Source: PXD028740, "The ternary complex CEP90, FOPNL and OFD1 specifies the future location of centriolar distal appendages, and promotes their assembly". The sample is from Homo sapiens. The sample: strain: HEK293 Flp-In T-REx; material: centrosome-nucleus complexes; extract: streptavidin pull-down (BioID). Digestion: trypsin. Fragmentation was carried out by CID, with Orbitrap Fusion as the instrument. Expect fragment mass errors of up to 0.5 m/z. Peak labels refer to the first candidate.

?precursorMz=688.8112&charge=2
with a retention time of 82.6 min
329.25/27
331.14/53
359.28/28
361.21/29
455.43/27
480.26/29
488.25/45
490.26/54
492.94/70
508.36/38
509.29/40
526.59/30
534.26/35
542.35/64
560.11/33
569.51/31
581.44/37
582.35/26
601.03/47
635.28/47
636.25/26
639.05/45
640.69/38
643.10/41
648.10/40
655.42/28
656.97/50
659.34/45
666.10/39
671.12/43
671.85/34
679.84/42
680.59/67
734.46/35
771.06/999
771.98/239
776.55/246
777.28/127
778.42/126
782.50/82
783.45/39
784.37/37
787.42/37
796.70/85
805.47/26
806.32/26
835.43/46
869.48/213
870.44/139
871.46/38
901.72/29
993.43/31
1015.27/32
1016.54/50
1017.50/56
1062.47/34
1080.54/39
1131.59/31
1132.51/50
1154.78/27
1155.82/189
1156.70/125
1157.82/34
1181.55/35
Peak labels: 359.28 [y3], 488.25 [y4], 635.28 [y5], 782.50 [y6], 869.48 [y7], 1016.54 [y8], 1131.59 [y9], 361.21 [b4], 508.36 [b5], 490.26 [b5-H2O], 480.26 [a5], 783.45 [y6 M+1], 870.44 [y7 M+1]
Likeliest peptide: TGSDFSM(ox)FEALR, probability 0.90
Modifications: oxidation on M7
Molecular formula: C59H89N15O21S
Mass error: +0.0 ppm
Share of listed intensity explained: 18%
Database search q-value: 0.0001
Protein's organism: Homo sapiens
Observed mass: 1375.608 Da
Order not shown by the fragments: T1-S3, A10-R12